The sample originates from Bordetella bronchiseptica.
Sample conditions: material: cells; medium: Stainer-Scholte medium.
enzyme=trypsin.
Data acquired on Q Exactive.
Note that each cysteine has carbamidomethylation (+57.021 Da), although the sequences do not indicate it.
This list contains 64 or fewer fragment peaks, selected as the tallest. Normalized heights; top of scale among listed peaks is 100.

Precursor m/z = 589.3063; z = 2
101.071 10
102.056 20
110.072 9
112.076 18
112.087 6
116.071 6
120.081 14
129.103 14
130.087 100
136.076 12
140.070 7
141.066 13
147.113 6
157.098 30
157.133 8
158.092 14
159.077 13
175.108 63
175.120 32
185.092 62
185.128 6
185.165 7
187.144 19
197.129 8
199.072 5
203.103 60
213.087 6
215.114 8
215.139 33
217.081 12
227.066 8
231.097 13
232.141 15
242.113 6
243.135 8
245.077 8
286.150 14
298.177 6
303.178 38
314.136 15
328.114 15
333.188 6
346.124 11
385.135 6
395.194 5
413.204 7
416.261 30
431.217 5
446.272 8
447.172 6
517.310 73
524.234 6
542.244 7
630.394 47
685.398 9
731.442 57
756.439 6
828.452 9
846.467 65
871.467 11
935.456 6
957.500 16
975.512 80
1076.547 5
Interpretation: TTEDTLTIAGR (confident)
Modified residues: none
Calculated monoisotopic mass: 1176.5986 Da
Precursor error: -0.5 ppm
Explained intensity: 71%
Cleavages seen: 9 of 10
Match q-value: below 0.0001
Protein: Thiazole synthase (thiG, Q7WF21)
Position in protein: 2-12
Explained peaks:
  102.056 imm E
  112.087 imm R-NH3
  157.133 int. IA-CO
  158.092 y1-NH3
  175.108 a2
  175.120 y1
  185.092 b2-H2O
  185.128 int. IA
  187.144 int. TL-CO
  197.129 int. TL-H2O
  199.072 int. DT-H2O
  203.103 b2
  213.087 int. TE-H2O
  215.114 y2-NH3
  215.139 int. TL
  217.081 int. DT
  227.066 int. ED-H2O
  231.097 int. TE
  232.141 y2
  245.077 int. ED
  286.150 y3-NH3
  303.178 y3
  314.136 b3-H2O
  328.114 int. TED-H2O
  346.124 int. TED
  416.261 y4
  431.217 int. DTLT
  447.172 b4
  517.310 y5
  630.394 y6
  731.442 y7
  828.452 y8-H2O
  846.467 y8
  957.500 y9-H2O
  975.512 y9